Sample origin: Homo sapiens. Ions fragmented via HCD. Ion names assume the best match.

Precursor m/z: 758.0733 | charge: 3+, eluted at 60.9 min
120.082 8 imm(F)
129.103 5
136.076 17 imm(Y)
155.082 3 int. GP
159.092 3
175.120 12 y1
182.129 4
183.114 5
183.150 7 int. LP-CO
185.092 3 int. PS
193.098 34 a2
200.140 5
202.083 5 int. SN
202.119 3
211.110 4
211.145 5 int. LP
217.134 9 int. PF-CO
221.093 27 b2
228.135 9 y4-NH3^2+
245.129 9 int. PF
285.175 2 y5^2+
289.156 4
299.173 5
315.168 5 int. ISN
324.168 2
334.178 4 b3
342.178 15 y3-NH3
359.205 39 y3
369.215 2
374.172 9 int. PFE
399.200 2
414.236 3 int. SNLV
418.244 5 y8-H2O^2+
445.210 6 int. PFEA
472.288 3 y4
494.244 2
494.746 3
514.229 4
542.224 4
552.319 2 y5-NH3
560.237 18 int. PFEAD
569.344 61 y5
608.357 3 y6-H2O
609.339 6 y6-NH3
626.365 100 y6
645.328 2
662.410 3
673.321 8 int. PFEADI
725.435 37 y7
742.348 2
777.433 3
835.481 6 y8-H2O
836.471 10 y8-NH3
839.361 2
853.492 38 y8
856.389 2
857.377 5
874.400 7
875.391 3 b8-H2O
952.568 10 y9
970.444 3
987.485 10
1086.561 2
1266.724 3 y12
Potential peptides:
1) GYLPFEADISNLVQVGPLPSR 99%
Mods: none; Mass error: +3.6 ppm; Share of listed intensity explained: 85%; Bond coverage: 11 of 20; Protein match: Beta-glucuronidase (GUSB, P08236); Taxon: Homo sapiens; Order not fixed by the main ion series: G1-Y2, P4-I9, S10-L12, P19-S20